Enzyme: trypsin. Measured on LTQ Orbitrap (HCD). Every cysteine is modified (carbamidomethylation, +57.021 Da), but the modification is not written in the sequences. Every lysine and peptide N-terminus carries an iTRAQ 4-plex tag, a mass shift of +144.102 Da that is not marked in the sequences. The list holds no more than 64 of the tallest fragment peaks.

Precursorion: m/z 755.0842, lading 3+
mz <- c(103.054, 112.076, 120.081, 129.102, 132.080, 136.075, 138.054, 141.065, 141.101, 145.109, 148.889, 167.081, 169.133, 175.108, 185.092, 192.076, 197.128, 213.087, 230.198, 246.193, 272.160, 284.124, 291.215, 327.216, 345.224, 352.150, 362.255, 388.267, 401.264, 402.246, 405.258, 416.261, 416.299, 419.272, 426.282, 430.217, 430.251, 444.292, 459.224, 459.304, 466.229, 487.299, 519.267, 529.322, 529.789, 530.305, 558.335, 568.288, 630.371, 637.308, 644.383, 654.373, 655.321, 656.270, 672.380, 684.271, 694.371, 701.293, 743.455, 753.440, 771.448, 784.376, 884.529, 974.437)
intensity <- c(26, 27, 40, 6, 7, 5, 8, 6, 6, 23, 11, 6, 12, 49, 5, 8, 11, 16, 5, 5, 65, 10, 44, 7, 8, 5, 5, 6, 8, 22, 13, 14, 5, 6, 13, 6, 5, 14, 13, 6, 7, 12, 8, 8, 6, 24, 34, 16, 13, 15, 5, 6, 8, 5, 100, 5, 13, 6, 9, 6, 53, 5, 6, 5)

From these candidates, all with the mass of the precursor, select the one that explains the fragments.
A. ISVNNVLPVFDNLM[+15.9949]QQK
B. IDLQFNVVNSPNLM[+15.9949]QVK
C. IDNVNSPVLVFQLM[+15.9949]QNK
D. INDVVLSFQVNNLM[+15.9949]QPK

Final answer: A, ISVNNVLPVFDNLM[+15.9949]QQK. Count the b and y ions that match: 9 for A, 1 for B, 2 for C and 2 for D.

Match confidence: confident
Assigned peaks: 672.38 b5, 771.45 b6, 291.22 y1, 120.08 immonium F, 558.34 b4, 530.31 y3-NH3, 145.11 tag ion, 402.25 y2-NH3, 444.29 b3, 630.37 y4-CH4SO, 426.28 b3-H2O, 694.37 y4, 459.22 PVFD internal, 169.13 PV-CO internal, 197.13 PV internal, 743.46 a6, 401.26 y2-H2O, 529.32 y3-H2O, 345.22 b2, 327.22 b2-H2O, 654.37 b5-H2O, 884.53 b7, 419.27 y2, 753.44 b6-H2O, 416.30 a3, 230.20 a1, 644.38 a5